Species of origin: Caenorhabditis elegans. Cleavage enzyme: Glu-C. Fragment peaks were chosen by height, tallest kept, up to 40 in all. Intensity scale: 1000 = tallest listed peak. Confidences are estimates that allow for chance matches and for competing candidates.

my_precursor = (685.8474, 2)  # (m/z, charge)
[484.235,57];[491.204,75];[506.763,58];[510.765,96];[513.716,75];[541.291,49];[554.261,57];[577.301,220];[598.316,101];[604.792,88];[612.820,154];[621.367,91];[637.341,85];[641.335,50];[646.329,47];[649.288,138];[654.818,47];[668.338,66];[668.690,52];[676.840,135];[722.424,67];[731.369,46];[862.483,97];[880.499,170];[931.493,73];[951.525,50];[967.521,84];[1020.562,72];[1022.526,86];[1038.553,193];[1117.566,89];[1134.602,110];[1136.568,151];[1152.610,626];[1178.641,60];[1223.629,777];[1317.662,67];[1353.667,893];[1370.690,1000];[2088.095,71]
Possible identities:
#1 SIGLHLTGTSANAE [99%]
Mods: none
Chemical formula: C57H95N17O22
Intensity explained: 56%
Cleavages seen: 7 of 13
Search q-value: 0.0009
Neutral mass: 1369.680 Da
Order not shown by the fragments: S1-L6, G8-T9
Fragment annotation: 491.204 = y5; 649.288 = y7; 621.367 = b6; 722.424 = b7; 880.499 = b9; 967.521 = b10; 1038.553 = b11; 1152.610 = b12; 1223.629 = b13; 862.483 = b9-H2O; 1020.562 = b11-H2O; 1134.602 = b12-H2O; 676.840 = p-H2O(2+); 1370.690 = p